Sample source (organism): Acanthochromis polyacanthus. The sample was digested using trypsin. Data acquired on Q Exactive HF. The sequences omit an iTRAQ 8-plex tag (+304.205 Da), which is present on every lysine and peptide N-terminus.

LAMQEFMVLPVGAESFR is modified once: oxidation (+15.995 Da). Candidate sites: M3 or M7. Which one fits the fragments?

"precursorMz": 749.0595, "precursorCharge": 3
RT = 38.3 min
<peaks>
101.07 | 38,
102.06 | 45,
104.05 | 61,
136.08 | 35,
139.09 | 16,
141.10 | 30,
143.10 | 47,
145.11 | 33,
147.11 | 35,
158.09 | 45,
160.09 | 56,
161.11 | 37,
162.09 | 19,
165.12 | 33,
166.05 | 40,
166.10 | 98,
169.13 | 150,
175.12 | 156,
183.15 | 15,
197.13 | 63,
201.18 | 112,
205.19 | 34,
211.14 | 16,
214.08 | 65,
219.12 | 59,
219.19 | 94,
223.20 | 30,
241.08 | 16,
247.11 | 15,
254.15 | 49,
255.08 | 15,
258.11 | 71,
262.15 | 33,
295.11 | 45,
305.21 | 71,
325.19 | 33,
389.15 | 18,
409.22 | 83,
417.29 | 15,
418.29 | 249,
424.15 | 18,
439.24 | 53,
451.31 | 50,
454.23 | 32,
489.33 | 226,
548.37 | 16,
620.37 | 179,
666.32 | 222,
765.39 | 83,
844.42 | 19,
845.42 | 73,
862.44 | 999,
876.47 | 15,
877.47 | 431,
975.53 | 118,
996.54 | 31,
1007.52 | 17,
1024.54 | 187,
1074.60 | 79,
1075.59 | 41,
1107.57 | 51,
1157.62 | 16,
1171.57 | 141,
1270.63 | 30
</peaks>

Placement on M7 fits b3+ at 620.37, b5+ at 877.47 and b6+ at 1024.54; placement on M3 does not. The site is M7, and the peptide is written LAMQEFM(+15.99)VLPVGAESFR.

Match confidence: 99%
Marked peaks: 175.12 y1+ +R; 409.22 y3+ +SF; 666.32 y6+ +GAE; 765.39 y7+ +V; 862.44 y8+ +P; 975.53 y9+ +L; 1074.60 y10+ +V; 418.29 b1+ +L; 489.33 b2+ +A; 620.37 b3+ +M; 877.47 b5+ +QE; 1024.54 b6+ +F; 1171.57 b7+ +M(+15.99); 158.09 y1-NH3+; 844.42 y8-H2O+; 845.42 y8-NH3+; 1157.62 y11-CH4SO+; 1007.52 b6-NH3+; 1107.57 b7-CH4SO+; 169.13 internal-PV-CO; 183.15 internal-LP-CO; 197.13 internal-PV; 211.14 internal-LP; 219.12 internal-M(+15.99)V-CO; 247.11 internal-M(+15.99)V; 254.15 internal-PVG; 258.11 internal-QE; 295.11 internal-FM(+15.99); 325.19 internal-PVGA; 389.15 internal-MQE; 424.15 internal-EFM(+15.99); 454.23 internal-PVGAE; 101.07 imm Q; 102.06 imm E; 104.05 imm M; 305.21 intact tag